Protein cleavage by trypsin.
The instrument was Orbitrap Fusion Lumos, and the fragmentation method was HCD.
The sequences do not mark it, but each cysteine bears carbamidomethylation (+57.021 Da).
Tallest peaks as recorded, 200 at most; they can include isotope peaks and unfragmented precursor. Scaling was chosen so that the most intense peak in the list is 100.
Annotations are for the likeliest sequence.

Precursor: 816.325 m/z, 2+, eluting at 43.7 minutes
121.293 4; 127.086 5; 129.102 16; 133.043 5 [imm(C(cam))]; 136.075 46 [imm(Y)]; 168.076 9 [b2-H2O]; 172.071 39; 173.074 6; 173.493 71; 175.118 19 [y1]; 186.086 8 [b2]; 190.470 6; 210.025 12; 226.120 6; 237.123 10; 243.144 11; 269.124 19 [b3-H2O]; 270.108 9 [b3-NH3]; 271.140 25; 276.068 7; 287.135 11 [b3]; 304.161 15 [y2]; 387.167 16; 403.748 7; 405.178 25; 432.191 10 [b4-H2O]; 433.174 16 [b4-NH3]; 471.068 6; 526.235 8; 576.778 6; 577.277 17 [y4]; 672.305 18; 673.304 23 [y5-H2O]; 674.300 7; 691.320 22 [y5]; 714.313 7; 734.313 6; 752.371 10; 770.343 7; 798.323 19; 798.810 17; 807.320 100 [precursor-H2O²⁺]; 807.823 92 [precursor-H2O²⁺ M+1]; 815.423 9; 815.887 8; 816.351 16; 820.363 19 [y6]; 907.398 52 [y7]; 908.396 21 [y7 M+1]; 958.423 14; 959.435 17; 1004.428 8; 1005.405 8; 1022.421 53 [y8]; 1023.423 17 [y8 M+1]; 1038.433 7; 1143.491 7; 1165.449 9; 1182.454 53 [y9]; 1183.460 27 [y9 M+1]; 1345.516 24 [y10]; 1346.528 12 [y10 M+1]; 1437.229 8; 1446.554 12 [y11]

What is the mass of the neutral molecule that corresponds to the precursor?
Subtract 1.00728 from the m/z and multiply the result by 2: 1630.635 Da.

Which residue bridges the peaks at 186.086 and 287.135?
Observed difference: 101.049. Matching residue: threonine (T). Residue mass: 101.048.

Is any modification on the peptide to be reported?
No reportable modification.

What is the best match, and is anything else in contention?
QGTYCDSENCLER
Probability correct: 99%
Competing matches: -

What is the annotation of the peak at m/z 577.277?
m/z 577.277 is due to y4, that is, the last 4 residues (CLER), charge 1+.